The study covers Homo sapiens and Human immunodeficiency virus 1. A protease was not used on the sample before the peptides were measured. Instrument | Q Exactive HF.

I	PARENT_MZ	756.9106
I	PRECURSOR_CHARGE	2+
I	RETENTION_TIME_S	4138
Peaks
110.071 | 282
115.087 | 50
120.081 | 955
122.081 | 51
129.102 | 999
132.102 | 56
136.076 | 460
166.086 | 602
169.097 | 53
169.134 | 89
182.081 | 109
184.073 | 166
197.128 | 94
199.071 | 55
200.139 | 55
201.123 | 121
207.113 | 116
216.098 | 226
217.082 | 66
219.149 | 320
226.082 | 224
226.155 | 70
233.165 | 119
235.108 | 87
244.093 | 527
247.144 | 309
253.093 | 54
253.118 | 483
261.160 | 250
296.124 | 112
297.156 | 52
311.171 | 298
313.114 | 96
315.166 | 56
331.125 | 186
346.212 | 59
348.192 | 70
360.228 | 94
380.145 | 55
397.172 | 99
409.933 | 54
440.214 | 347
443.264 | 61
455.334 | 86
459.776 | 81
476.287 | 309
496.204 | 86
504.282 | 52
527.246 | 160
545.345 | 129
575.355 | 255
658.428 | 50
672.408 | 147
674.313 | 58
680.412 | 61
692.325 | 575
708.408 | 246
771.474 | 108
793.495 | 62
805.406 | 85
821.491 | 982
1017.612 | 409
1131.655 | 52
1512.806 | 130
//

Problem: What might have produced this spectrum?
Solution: FVVKAYLPVNESF
P(correct): 0.99

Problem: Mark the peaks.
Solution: 166.086 y1 | 253.118 y2 | 496.204 y4 | 692.325 y6 | 805.406 y7 | 247.144 b2 | 346.212 b3 | 545.345 b5 | 708.408 b6 | 821.491 b7 | 459.776 b8^2 | 1017.612 b9 | 1131.655 b10 | 235.108 y2-18 | 674.313 y6-18 | 219.149 a2 | 680.412 a6 | 793.495 a7 | 1512.806 precursor | 169.134 int(PV-28) | 197.128 int(PV) | 199.071 int(ES-18) | 200.139 int(KA) | 216.098 int(NE-28) | 217.082 int(ES) | 226.082 int(NE-18) | 244.093 int(NE) | 311.171 int(PVN) | 313.114 int(NES-18) | 331.125 int(NES) | 348.192 int(AYL) | 440.214 int(PVNE) | 476.287 int(KAYL) | 527.246 int(PVNES) | 120.081 imm. F | 136.076 imm. Y

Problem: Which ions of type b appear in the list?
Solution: b2, b3, b5, b6, b7, b8, b9 and b10.

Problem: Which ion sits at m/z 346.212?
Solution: Ion: b3. m/z: 346.212. Corresponds to the first 3 residues (FVV), charge 1+.

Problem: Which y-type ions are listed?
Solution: y1, y2, y4, y6 and y7.

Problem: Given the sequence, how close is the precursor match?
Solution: With a calculated m/z of 756.9085, the error comes to +2.8 ppm.